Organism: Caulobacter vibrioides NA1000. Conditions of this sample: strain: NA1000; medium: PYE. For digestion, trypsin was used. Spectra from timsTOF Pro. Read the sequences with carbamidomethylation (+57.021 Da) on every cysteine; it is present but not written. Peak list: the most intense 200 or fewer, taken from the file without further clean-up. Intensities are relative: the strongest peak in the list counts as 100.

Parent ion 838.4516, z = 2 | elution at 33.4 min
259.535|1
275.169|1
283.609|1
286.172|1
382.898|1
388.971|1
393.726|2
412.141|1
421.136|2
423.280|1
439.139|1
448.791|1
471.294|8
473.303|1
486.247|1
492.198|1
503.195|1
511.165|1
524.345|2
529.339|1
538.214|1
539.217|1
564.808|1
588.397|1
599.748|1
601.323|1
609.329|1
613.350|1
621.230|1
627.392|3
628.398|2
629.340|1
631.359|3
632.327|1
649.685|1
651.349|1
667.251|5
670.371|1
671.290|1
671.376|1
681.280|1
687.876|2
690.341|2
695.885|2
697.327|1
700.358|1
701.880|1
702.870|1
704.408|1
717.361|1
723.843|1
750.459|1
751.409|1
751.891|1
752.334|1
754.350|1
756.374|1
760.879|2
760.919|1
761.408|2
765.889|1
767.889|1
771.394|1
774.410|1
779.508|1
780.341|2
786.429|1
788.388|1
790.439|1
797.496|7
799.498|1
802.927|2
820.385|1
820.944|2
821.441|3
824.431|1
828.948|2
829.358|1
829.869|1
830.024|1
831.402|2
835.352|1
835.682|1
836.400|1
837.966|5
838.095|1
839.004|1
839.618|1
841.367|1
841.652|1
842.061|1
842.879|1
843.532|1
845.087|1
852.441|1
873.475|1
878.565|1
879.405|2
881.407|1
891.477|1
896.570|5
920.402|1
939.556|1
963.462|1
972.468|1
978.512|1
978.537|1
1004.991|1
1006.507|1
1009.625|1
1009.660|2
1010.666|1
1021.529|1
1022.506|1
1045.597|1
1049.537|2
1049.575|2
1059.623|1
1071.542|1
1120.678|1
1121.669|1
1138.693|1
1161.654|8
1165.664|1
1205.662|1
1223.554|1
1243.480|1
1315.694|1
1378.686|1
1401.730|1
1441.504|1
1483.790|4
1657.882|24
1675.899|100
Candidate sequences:
- ALLDDVASTSDKVSVR (prob. 0.90)
Bond coverage: 8 of 15 | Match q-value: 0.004 | Measured neutral mass: 1674.889 Da | Residues whose order the peaks leave open: D5-V6, S10-V13, S14-R16
Explained peaks:
  790.439 y_7+
  891.477 y_8+
  978.512 y_9+
  1049.575 y_10+
  632.327 y_12++
  1378.686 y_13+
  802.927 y_15++
  1315.694 b_13+
  873.475 y_8-H2O+
  609.329 b_6-H2O+